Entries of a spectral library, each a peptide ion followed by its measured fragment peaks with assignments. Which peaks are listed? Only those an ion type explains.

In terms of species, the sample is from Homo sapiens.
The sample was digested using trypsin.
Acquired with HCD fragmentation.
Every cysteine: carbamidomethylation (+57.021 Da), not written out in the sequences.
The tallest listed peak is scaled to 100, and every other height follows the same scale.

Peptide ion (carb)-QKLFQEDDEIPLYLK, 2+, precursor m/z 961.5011
```text
[136.076, 8] Y immonium
[147.113, 14] y1
[260.197, 13] y2
[282.155, 6] b2-H2O
[283.140, 40] b2-NH3
[300.167, 20] b2
[374.207, 22] int PLY
[395.237, 5] b3-H2O
[396.223, 40] b3-NH3
[413.250, 13] b3
[423.260, 21] y3
[487.294, 8] int IPLY
[543.291, 5] b4-NH3
[633.396, 100] y5
[671.349, 5] b5-NH3
[746.478, 10] y6
[875.529, 8] y7
[952.494, 16] p-H2O²⁺
[990.552, 7] y8
[1105.576, 17] y9
[1158.515, 6] b9-H2O
[1159.496, 5] b9-NH3
[1234.628, 19] y10
[1345.660, 10] y11-NH3
[1362.677, 13] y11
[1509.743, 22] y12
[1622.839, 17] y13
```
Estimated confidence: good

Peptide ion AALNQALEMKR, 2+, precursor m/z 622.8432
```text
[143.082, 14] b2
[157.134, 6] int AL-CO
[175.119, 55] y1
[185.129, 9] int AL
[200.104, 15] int QA
[228.135, 38] int LN
[243.110, 14] int NQ
[256.166, 31] b3
[303.214, 11] y2
[314.146, 8] int NQA
[356.195, 14] int LNQ
[370.206, 8] b4
[427.233, 11] int ALNQ
[434.257, 43] y3
[495.263, 44] y8²⁺
[551.804, 46] y9²⁺
[563.294, 42] y4
[587.330, 10] y10²⁺
[614.326, 12] p-NH3²⁺
[676.382, 68] y5
[747.419, 100] y6
[858.446, 13] y7-NH3
[875.480, 63] y7
[972.500, 14] y8-NH3
[989.521, 76] y8
```
Estimated confidence: firm

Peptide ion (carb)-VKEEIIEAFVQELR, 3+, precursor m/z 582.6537
```text
[127.087, 5] b2-H2O²⁺
[175.119, 50] y1
[191.118, 9] int AF-CO
[215.138, 6] int EI-CO
[219.112, 6] int AF
[227.176, 6] int II
[228.135, 6] int VQ
[243.134, 11] int EI
[271.175, 11] b2
[288.203, 39] y2
[322.690, 10] y5²⁺
[417.243, 22] y3
[528.277, 11] y4-NH3
[529.268, 15] b4
[545.304, 100] y4
[625.322, 14] b5-NH3
[642.344, 53] b5
[644.371, 82] y5
[755.431, 10] b6
[791.443, 70] y6
[862.474, 49] y7
[884.474, 10] b7
[991.523, 36] y8
```
Estimated confidence: firm

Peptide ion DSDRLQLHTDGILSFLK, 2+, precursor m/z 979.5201
```text
[110.072, 20] H immonium
[120.081, 20] F immonium
[129.102, 24] y1-H2O
[130.086, 21] y1-NH3
[147.114, 32] y1
[207.113, 7] int SF-CO
[235.108, 8] int SF
[242.187, 6] y2-H2O
[260.199, 39] y2
[300.082, 4] b3-H2O
[330.182, 14] int LSF-H2O
[348.195, 7] int LSF
[407.268, 34] y3
[411.163, 7] int HTDG
[474.196, 25] b4
[483.242, 4] b8²⁺
[494.298, 54] y4
[533.769, 15] b9²⁺
[559.283, 4] a5
[582.275, 7] b10-H2O²⁺
[587.283, 7] b5
[591.284, 26] b10²⁺
[591.782, 28] b10²⁺ 13C
[607.385, 31] y5
[610.786, 20] b11-H2O²⁺
[611.284, 23] b11-NH3²⁺
[619.795, 100] b11²⁺
[667.327, 4] b12-H2O²⁺
[667.825, 8] b12-NH3²⁺
[676.336, 67] b12²⁺
[715.344, 44] b6
[723.872, 8] b13-H2O²⁺
[724.366, 13] b13-NH3²⁺
[732.882, 44] b13²⁺
[767.388, 93] b14-H2O²⁺
[767.889, 96] b14-NH3²⁺
[776.393, 36] b14²⁺
[777.492, 81] y7
[800.432, 35] a7
[820.975, 15] y14²⁺
[821.478, 23] y14²⁺ 13C
[828.424, 51] b7
[840.924, 34] b15-H2O²⁺
[841.425, 43] b15-NH3²⁺
[849.925, 15] b15²⁺
[892.519, 7] y8
[906.465, 13] b16²⁺
[906.970, 23] b16²⁺ 13C
[922.016, 8] y16²⁺
[965.482, 43] b8
[970.516, 14] p-H2O²⁺
[971.012, 29] p-NH3²⁺
[975.548, 5] y9-H2O
[993.560, 14] y9
[1048.526, 7] b9-H2O
[1066.531, 12] b9
[1130.619, 13] y10
[1164.538, 8] b10-NH3
[1181.561, 90] b10
[1323.664, 18] a12
[1351.662, 17] b12
[1464.752, 7] b13
```
Estimated confidence: firm

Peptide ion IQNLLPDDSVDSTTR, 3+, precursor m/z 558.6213
```text
[159.115, 4] int SV-CO
[175.074, 1] int DS-CO
[175.122, 6] y1
[185.095, 4] int PD-CO
[187.110, 2] int SV
[200.143, 5] int NL-CO
[203.069, 2] int DS
[213.090, 15] int PD
[225.126, 3] b2-NH3
[227.178, 2] int LL
[228.137, 9] int NL
[242.153, 17] b2
[243.112, 7] int QN
[259.143, 4] y2-NH3
[276.170, 3] y2
[328.119, 21] int PDD
[339.171, 7] b3-NH3
[341.224, 14] int NLL
[356.198, 33] b3
[377.221, 6] y3
[415.151, 10] int PDDS
[441.207, 2] int LPDD
[441.287, 9] a4
[447.230, 1] y4-NH3
[451.273, 2] b4-H2O
[452.258, 6] b4-NH3
[464.253, 40] y4
[469.284, 29] b4
[537.747, 2] y10-H2O²⁺
[546.753, 6] y10²⁺
[554.374, 5] a5
[561.271, 4] y5-H2O
[564.357, 1] b5-H2O
[565.345, 8] b5-NH3
[579.282, 100] y5
[582.369, 16] b5
[678.352, 23] y6
[747.373, 1] y7-H2O
[765.383, 15] y7
[862.410, 2] y8-H2O
[880.414, 17] y8
[977.440, 3] y9-H2O
[995.440, 14] y9
[1074.486, 5] y10-H2O
[1092.493, 11] y10
```
Estimated confidence: firm

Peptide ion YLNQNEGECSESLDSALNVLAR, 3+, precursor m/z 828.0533
```text
[175.119, 40] y1
[246.156, 29] y2
[249.160, 17] a2
[277.155, 7] b2
[316.150, 7] int SLD
[327.202, 6] int LNV
[359.237, 23] y3
[391.198, 12] b3
[458.306, 13] y4
[519.257, 6] b4
[572.351, 46] y5
[685.435, 77] y6
[756.469, 37] y7
[762.340, 17] b6
[843.507, 63] y8
[940.527, 11] y9-H2O
[941.510, 6] y9-NH3
[948.418, 14] b8
[958.534, 100] y9
[1071.602, 17] y10
[1103.500, 7] y20²⁺
[1158.646, 32] y11
[1393.537, 7] b12-H2O
```
Estimated confidence: firm